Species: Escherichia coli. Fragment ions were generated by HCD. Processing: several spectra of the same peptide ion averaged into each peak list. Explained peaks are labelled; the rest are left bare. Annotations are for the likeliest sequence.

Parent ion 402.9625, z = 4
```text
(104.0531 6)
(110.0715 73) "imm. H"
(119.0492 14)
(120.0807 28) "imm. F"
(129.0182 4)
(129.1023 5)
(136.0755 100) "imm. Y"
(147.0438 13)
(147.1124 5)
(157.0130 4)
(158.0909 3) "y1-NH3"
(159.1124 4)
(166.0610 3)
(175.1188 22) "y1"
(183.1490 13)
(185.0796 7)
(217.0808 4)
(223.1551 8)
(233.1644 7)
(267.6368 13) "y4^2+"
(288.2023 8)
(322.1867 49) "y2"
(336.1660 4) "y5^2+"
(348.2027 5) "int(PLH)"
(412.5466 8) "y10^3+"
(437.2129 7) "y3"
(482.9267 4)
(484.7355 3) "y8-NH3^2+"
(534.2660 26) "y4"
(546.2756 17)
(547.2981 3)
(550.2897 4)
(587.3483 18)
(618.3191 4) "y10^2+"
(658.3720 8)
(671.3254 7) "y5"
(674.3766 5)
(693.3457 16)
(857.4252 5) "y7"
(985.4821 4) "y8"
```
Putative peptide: YPLHLQSVHPDFR
Conf.: 99%
Formula: C75H109N21O19; Calculated mass: 1607.8209 Da; Protein: Trimethylamine-N-oxide reductase 1 (torA, P33225); Organism: Escherichia coli; Residues the ladder does not order: Y1-L3, H4-L5, S7-V8